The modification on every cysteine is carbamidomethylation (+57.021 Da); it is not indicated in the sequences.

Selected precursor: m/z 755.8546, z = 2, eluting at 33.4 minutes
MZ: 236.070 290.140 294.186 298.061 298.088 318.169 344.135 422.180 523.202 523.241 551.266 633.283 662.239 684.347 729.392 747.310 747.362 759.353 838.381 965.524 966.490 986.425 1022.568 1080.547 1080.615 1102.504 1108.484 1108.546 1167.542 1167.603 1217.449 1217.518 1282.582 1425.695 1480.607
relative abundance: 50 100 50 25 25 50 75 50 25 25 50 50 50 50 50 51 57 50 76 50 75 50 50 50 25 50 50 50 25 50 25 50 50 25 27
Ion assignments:
mz,ion
294.186,y2 +FK
838.381,y7
966.490,y8 +K
1080.547,y9 +N
1167.542,y10 +S
1282.582,y11 +D
1102.504,b10
1217.518,b11 +D
633.283,y11-NH3²⁺
986.425,b9-NH3
Sequence: DLDSNKDNTVDFK 99%
Precursor mass error: -0.0 ppm | Share of listed intensity explained: 32% | Backbone bonds with an ion: 7 of 12 | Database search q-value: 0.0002

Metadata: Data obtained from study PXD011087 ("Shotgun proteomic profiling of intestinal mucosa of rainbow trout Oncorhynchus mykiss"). The material is from Oncorhynchus mykiss. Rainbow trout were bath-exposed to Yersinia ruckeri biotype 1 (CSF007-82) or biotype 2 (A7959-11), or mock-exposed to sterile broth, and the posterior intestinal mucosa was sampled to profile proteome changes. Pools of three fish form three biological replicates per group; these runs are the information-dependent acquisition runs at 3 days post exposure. Sample conditions: material: posterior intestinal mucosa; treatment: Yersinia ruckeri biotype 1 (CSF007-82) bath exposure; time: 3 days post exposure; extract: FASP tryptic digest. Proteolysis was carried out with trypsin. Acquired on TripleTOF 5600.